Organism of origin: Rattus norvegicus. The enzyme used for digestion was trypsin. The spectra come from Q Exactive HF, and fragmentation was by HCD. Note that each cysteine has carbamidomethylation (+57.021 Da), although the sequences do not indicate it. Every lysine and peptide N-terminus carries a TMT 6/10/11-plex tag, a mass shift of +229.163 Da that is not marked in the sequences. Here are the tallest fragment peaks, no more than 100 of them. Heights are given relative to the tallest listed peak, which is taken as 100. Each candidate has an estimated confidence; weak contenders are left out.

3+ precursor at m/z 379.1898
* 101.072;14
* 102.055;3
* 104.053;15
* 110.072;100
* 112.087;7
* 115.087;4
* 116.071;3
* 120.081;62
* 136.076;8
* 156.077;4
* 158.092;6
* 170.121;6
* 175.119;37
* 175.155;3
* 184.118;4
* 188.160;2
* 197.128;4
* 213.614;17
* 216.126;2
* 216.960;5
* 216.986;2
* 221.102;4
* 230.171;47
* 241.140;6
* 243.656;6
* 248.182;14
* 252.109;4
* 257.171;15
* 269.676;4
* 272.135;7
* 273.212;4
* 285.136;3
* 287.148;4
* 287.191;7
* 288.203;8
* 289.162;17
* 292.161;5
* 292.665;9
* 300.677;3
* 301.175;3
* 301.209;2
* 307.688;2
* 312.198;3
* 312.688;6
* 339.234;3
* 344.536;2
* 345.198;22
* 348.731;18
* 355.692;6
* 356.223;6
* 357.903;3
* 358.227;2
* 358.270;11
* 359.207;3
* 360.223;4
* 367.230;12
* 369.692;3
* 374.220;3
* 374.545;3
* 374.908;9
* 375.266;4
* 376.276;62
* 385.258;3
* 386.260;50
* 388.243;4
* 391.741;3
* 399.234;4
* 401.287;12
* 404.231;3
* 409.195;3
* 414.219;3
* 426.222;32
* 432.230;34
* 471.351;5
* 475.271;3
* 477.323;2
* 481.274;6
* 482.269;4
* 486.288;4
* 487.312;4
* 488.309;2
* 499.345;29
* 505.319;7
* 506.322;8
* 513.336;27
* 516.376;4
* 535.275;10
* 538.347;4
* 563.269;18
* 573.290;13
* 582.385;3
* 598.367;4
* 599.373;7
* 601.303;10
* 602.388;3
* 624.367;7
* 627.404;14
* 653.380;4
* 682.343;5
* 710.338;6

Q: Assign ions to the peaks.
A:
ion	m/z
immonium M	104.053
immonium H	110.072
immonium R-NH3	112.087
immonium F	120.081
y1-NH3	158.092
y1	175.119
y3++	213.614
tag ion	230.171
y2-NH3	272.135
y4++	287.148
y2	289.162
b1	345.198
a2	404.231
y3-NH3	409.195
b2-H2O	414.219
y3	426.222
b2	432.230
a3	535.275
b3	563.269
y4	573.290
a4	682.343
b4	710.338

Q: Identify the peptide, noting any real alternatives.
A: N[+0.9840]SMFHNR - almost certain

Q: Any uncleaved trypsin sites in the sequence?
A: No missed sites.